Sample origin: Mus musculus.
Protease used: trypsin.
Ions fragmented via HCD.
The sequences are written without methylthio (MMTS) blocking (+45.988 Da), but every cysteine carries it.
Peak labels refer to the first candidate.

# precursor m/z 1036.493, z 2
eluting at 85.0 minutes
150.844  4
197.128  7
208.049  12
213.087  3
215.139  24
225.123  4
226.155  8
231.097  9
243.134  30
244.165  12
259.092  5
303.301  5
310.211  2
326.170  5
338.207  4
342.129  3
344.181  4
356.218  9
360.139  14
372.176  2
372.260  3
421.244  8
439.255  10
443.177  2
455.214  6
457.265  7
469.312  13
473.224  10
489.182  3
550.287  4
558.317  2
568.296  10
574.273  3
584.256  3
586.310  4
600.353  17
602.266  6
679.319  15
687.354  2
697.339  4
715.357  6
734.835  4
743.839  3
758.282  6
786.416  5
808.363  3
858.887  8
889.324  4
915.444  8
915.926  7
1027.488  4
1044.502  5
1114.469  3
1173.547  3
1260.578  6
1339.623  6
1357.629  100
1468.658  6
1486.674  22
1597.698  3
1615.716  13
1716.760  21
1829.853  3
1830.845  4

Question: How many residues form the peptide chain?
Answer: The peptide is 18 residues long.

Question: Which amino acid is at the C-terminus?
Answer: K = lysine.

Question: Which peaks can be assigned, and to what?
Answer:
| m/z | ion |
|---|---|
| 244.165 | y2 |
| 372.260 | y3 |
| 469.312 | y4 |
| 600.353 | y5 |
| 786.416 | y7 |
| 1044.502 | y9 |
| 1173.547 | y10 |
| 1260.578 | y11 |
| 1357.629 | y12 |
| 679.319 | y12 2+ |
| 1486.674 | y13 |
| 743.839 | y13 2+ |
| 1615.716 | y14 |
| 808.363 | y14 2+ |
| 1716.760 | y15 |
| 858.887 | y15 2+ |
| 1829.853 | y16 |
| 243.134 | b2 |
| 356.218 | b3 |
| 457.265 | b4 |
| 586.310 | b5 |
| 715.357 | b6 |
| 226.155 | y2-H2O |
| 1339.623 | y12-H2O |
| 1468.658 | y13-H2O |
| 734.835 | y13-H2O 2+ |
| 1597.698 | y14-H2O |
| 225.123 | b2-H2O |
| 338.207 | b3-H2O |
| 439.255 | b4-H2O |
| 568.296 | b5-H2O |
| 697.339 | b6-H2O |
| 215.139 | a2 |
| 558.317 | a5 |
| 687.354 | a6 |
| 1027.488 | precursor-H2O 2+ |
| 213.087 | int TE-H2O |
| 231.097 | int TE |
| 259.092 | int EE |
| 326.170 | int ITE-H2O |
| 342.129 | int TEE-H2O |
| 344.181 | int ITE |
| 360.139 | int TEE |
| 443.177 | int EEPS |
| 473.224 | int ITEE |
| 1830.845 | y16 isotope |

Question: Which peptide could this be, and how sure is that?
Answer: EIITEEPSEEEADMPKPK
ID confidence: 99%
Runners-up: none in contention

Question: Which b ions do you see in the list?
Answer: b2, b3, b4, b5 and b6.

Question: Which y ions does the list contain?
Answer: y2, y3, y4, y5, y7, y9, y10, y11, y12, y13, y14, y15 and y16.

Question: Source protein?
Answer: Nucleolar RNA helicase 2 (Ddx21, Q9JIK5), residues 111 to 128.

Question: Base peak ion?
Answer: m/z 1357.629 is due to y12, that is, the last 12 residues (PSEEEADMPKPK), charge 1+.